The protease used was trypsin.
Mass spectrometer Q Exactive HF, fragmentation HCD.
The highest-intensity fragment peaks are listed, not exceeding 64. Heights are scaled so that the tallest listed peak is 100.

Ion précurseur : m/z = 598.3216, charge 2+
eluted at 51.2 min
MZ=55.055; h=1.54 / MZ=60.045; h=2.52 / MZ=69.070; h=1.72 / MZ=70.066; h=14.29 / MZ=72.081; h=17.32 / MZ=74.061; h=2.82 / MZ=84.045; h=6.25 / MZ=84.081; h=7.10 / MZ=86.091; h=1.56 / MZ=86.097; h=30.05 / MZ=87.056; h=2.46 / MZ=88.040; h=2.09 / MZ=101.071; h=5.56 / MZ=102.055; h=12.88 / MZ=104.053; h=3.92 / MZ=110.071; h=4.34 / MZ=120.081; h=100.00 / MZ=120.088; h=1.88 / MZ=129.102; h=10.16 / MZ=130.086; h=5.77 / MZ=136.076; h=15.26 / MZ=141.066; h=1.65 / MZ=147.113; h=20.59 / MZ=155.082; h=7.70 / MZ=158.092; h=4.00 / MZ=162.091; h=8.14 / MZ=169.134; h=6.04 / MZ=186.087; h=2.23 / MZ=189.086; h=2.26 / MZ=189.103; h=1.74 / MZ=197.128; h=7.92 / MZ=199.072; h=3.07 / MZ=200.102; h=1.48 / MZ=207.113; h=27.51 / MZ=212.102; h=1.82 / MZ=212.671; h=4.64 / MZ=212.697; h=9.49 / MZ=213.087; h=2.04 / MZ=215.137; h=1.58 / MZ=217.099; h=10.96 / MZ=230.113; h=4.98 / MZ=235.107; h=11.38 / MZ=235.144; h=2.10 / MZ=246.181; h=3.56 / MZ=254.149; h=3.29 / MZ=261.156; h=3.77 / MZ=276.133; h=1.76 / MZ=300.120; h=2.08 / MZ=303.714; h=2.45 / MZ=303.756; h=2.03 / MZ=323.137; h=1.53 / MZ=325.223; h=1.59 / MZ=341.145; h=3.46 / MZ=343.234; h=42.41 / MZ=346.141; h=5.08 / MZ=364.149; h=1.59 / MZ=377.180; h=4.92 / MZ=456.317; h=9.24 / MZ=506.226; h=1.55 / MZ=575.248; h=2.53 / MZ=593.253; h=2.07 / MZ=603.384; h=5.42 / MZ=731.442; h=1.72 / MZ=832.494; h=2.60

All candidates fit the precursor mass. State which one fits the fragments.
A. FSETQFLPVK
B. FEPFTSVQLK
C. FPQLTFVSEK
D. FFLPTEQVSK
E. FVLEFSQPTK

A = FSETQFLPVK.

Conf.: 0.99
Peaks accounted for:
147.113 → y1
246.181 → y2
343.234 → y3
456.317 → y4
603.384 → y5
731.442 → y6
832.494 → y7
235.107 → b2
364.149 → b3
593.253 → b5
129.102 → y1-H2O
130.086 → y1-NH3
325.223 → y3-H2O
217.099 → b2-H2O
346.141 → b3-H2O
575.248 → b5-H2O
207.113 → a2
169.134 → int PV-CO
197.128 → int PV
212.102 → int TQ-H2O
230.113 → int TQ
276.133 → int QF
377.180 → int TQF
506.226 → int ETQF
60.045 → S immonium
70.066 → P immonium
72.081 → V immonium
74.061 → T immonium
84.045 → E-H2O immonium
84.081 → K-NH3 immonium
86.097 → L/I immonium
101.071 → Q immonium
102.055 → E immonium
120.081 → F immonium